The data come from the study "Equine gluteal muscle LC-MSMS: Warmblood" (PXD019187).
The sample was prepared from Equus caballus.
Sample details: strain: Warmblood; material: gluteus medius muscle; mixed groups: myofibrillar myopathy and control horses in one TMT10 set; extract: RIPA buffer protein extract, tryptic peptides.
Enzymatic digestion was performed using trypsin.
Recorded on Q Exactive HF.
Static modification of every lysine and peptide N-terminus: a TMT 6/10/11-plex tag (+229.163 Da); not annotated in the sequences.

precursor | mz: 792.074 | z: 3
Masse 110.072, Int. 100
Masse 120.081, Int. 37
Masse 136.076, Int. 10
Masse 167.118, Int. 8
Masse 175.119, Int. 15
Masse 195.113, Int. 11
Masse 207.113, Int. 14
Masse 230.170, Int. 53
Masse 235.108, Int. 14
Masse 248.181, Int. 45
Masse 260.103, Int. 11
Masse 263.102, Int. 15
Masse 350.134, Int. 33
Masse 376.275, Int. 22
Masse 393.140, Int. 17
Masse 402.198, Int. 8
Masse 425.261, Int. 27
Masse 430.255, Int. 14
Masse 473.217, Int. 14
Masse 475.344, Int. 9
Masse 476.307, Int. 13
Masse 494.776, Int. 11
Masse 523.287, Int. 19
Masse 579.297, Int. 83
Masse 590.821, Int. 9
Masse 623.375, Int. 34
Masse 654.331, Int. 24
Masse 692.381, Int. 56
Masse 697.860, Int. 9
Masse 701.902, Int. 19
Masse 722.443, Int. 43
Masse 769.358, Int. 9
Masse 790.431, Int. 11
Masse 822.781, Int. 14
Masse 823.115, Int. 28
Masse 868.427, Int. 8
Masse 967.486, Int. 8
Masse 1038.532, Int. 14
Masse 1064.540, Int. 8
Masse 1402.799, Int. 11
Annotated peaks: 110.072 imm(H); 120.081 imm(F); 136.076 imm(Y); 175.119 y1; 230.170 tag ion; 350.134 internal-EGY; 425.261 y3; 430.255 b5^2+; 476.307 b2; 494.776 b6^2+; 523.287 b7^2+; 579.297 y5-18; 623.375 b3; 654.331 y6; 722.443 b4; 769.358 y7; 868.427 y8; 1038.532 y10
Possible peptides:
#1 VFFVHEGYQGLVDGGDHIR, probability 99%
Modifications: only the fixed ones; Elemental formula: C106[13C]4H161N28[15N]O30; Bonds covered: 12 of 18; Source protein: ATP-dependent 6-phosphofructokinase, muscle type (PFKM, Q867C9); Protein's organism: Equus caballus; Measured neutral mass: 2373.200 Da